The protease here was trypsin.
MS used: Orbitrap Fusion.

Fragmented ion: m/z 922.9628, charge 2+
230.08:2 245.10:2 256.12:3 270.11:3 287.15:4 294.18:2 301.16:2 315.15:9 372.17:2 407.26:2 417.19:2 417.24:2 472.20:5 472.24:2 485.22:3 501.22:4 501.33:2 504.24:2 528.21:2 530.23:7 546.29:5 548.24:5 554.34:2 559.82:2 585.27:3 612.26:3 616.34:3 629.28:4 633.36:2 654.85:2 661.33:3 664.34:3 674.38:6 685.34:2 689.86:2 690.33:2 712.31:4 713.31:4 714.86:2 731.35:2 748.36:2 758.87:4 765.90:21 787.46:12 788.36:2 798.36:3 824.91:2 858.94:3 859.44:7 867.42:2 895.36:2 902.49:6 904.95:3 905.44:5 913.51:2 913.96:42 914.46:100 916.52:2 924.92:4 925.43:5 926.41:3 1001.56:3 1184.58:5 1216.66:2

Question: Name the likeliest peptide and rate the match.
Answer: {"QWWQTNVDIKELER": "very high"}

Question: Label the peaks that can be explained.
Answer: y3 417.24, y4 546.29, y5 674.38, y6 787.46, y7 902.49, y8 1001.56, y10 1216.66, y12²⁺ 765.90, y13²⁺ 858.94, b2 315.15, b3 501.22, b4 629.28, y11-NH3²⁺ 664.34, b7-H2O 925.43, b7-NH3 926.41, a2 287.15, p-H2O²⁺ 913.96, p-NH3²⁺ 914.46, int. ELE 372.17

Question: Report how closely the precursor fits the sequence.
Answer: The computed m/z is 922.9681; the error is therefore -5.8 ppm.

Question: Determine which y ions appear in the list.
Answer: y3, y4, y5, y6, y7, y8, y10, y12 and y13.

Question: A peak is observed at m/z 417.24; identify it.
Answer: At m/z 417.24 the ion is y3, which denotes the last 3 residues (LER), charge 1+.

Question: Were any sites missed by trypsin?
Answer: The peptide has 1, after K10.